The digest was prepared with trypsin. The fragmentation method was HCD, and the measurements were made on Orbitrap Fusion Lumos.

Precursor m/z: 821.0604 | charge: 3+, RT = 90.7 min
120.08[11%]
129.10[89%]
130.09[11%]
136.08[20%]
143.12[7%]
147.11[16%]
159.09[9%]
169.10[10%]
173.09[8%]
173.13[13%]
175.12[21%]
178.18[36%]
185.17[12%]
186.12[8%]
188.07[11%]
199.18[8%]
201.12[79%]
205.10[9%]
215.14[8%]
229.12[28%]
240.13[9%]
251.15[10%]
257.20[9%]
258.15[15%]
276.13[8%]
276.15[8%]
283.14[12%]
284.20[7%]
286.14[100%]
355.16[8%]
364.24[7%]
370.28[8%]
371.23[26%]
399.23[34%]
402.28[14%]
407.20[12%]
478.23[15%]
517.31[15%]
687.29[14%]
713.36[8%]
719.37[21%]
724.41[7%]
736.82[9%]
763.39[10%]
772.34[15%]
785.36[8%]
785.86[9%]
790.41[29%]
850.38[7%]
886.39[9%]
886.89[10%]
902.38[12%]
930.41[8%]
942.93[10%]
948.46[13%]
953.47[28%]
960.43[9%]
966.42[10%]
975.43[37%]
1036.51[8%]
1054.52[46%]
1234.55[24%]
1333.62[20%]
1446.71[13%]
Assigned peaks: 147.11 is y1, 276.15 is y2, 407.20 is y3, 478.23 is y4, 975.43 is y18²⁺, 229.12 is b2, 286.14 is b3, 399.23 is b4, 785.36 is b15²⁺, 886.39 is b17²⁺, 942.93 is b18²⁺, 129.10 is y1-H2O, 130.09 is y1-NH3, 966.42 is y18-H2O²⁺, 201.12 is a2, 258.15 is a3, 371.23 is a4, 284.20 is internal IGL, 785.86 is b15²⁺ M+1, 886.89 is b17²⁺ M+1
Candidate peptides:
* DIGLIPAINSPGHMDAMLVAMEK with a calcium ion in place of two protons (+37.947 Da); the site is not settled | 90%
Precursor neutral mass: 2460.159 Da